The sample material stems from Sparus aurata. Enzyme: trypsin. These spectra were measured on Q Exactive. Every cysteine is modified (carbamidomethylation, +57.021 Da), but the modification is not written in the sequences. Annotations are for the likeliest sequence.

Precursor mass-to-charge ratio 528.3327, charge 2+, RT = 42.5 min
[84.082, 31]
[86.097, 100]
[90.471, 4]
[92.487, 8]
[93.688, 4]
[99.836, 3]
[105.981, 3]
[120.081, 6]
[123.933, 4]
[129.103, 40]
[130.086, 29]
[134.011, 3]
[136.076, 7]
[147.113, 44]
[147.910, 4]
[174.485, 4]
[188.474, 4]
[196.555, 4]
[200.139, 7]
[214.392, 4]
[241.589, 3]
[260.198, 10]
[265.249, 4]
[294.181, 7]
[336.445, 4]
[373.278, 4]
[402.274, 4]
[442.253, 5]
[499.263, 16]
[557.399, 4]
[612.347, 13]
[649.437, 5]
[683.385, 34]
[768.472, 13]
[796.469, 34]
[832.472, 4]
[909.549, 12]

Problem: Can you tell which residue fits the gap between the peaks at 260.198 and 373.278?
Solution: Peak-to-peak difference 113.080; matches leucine or isoleucine (L/I), residue mass 113.084.

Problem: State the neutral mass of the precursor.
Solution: First m/z − 1.00728, then × 2: 1054.651 Da.

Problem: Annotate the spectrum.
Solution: {"84.082": "imm. K-17", "86.097": "imm. L/I", "129.103": "y1-18", "130.086": "y1-17", "147.113": "y1", "260.198": "y2", "373.278": "y3", "499.263": "b4", "557.399": "y5", "612.347": "b5", "683.385": "b6", "768.472": "y7-18", "796.469": "b7", "909.549": "b8"}

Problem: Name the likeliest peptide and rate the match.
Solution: IRNDIALIK - 99%

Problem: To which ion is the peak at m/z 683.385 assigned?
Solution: m/z 683.385 corresponds to b6, i.e. the first 6 residues (IRNDIA), charge 1+.

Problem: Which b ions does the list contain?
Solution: b4, b5, b6, b7 and b8.